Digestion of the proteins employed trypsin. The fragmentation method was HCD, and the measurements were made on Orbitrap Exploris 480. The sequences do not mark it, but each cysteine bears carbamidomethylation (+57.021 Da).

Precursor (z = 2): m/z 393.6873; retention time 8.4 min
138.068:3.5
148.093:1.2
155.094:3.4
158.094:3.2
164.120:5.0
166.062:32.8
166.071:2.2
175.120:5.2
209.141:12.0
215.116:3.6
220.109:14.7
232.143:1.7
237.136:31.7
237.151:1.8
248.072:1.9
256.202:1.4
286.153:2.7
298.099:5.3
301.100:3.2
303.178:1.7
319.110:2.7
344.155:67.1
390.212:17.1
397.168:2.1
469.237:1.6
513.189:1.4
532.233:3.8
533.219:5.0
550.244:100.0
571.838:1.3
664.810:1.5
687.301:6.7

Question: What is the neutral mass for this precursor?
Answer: M = (m/z − 1.00728) × 2 = 785.360 Da.

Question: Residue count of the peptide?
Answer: A total of 7 residues.

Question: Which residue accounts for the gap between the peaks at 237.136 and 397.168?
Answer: The distance between the peaks is 160.032, which fits the residue mass of cysteine (C) with carbamidomethylation, 160.031.

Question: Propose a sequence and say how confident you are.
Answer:
1) VHCSAGR, 99%

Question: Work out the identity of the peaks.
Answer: 175.120 y1 +R, 232.143 y2 +G, 303.178 y3 +A, 390.212 y4 +S, 550.244 y5 +C, 687.301 y6 +H, 344.155 y6++, 237.136 b2 +VH, 397.168 b3 +C, 158.094 y1-NH3, 215.116 y2-NH3, 286.153 y3-NH3, 532.233 y5-H2O, 533.219 y5-NH3, 209.141 a2, 248.072 internal CS, 298.099 internal HC, 301.100 internal CSA-H2O, 319.110 internal CSA